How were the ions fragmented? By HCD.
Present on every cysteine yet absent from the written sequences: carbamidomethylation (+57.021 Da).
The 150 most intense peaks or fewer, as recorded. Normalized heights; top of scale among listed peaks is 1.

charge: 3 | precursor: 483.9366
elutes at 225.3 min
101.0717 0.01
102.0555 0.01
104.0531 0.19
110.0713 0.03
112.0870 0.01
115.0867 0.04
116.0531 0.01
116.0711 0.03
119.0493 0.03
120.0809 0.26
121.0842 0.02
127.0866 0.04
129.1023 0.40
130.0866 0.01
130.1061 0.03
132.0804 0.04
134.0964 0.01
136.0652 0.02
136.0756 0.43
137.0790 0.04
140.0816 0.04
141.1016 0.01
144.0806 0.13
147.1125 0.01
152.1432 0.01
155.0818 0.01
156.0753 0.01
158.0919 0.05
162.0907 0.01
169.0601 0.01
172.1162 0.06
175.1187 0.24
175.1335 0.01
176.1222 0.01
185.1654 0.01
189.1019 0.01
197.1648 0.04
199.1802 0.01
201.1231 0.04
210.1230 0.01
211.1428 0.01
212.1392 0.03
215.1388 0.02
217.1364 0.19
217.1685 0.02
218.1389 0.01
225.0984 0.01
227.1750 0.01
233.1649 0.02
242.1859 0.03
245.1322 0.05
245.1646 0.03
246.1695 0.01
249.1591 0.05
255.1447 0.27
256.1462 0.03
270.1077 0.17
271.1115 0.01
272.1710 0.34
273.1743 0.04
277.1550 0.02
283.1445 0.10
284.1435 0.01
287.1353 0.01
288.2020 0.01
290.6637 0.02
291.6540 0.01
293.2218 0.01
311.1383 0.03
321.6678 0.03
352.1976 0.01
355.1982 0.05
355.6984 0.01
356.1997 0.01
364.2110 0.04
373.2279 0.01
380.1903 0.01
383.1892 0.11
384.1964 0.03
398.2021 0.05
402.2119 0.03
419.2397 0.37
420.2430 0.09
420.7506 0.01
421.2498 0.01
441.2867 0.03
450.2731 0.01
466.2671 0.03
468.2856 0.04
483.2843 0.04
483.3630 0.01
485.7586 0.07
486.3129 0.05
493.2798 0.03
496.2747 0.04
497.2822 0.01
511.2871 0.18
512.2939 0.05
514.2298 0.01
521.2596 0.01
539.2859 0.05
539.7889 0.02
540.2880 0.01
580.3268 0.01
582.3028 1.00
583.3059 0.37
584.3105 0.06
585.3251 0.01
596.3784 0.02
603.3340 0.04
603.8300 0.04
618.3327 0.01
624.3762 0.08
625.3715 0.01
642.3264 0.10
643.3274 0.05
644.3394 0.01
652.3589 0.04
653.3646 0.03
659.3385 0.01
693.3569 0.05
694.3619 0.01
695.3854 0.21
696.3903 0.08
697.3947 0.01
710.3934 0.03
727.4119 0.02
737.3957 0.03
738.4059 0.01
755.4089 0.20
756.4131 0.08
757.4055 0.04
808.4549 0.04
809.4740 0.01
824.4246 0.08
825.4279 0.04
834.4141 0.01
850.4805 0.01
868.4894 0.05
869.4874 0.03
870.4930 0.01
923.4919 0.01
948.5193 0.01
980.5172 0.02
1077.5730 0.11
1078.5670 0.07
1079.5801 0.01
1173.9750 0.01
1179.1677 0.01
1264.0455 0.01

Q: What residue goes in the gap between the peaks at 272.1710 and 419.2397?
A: The spacing of 147.0687 matches phenylalanine (F), whose residue mass is 147.0684.

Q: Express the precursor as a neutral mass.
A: From (m/z − 1.00728) × 3 we get 1448.788 Da.

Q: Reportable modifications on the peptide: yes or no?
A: No modifications to list.

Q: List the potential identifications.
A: MLKPGDLLYFPR
Probability correct: 99%

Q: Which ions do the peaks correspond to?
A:
mz,ion
175.1187,y1
272.1710,y2
419.2397,y3
210.1230,y3++
582.3028,y4
291.6540,y4++
695.3854,y5
923.4919,y7
980.5172,y8
1077.5730,y9
539.2859,y9++
603.3340,y10++
245.1322,b2
373.2279,b3
642.3264,b6
321.6678,b6++
755.4089,b7
868.4894,b8
158.0919,y1-NH3
255.1447,y2-NH3
402.2119,y3-NH3
283.1445,y4-NH3++
737.3957,b7-H2O
850.4805,b8-H2O
217.1364,a2
727.4119,a7
127.0866,int. PG-CO
155.0818,int. PG
199.1802,int. LL-CO
227.1750,int. LL
242.1859,int. LK
249.1591,int. LY-CO
270.1077,int. PGD
277.1550,int. LY
311.1383,int. YF
383.1892,int. PGDL
398.2021,int. KPGD
496.2747,int. PGDLL
659.3385,int. PGDLLY
104.0531,imm(M)
112.0870,imm(R-NH3)
120.0809,imm(F)
136.0756,imm(Y)
121.0842,imm(F) M+1
137.0790,imm(Y) M+1
176.1222,y1 M+1
218.1389,a2 M+1
256.1462,y2-NH3 M+1
271.1115,int. PGD M+1
273.1743,y2 M+1
384.1964,int. PGDL M+1
420.2430,y3 M+1
421.2498,y3 M+2
497.2822,int. PGDLL M+1
539.7889,y9++ M+1
540.2880,y9++ M+2
583.3059,y4 M+1
584.3105,y4 M+2
603.8300,y10++ M+1
643.3274,b6 M+1
696.3903,y5 M+1
697.3947,y5 M+2
738.4059,b7-H2O M+1
756.4131,b7 M+1
869.4874,b8 M+1
870.4930,b8 M+2
1078.5670,y9 M+1

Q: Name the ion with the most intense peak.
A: Peak at m/z 582.3028, assigned y4: the last 4 residues (YFPR), charge 1+.

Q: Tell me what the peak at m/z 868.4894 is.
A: m/z 868.4894 is due to b8, that is, the first 8 residues (MLKPGDLL), charge 1+.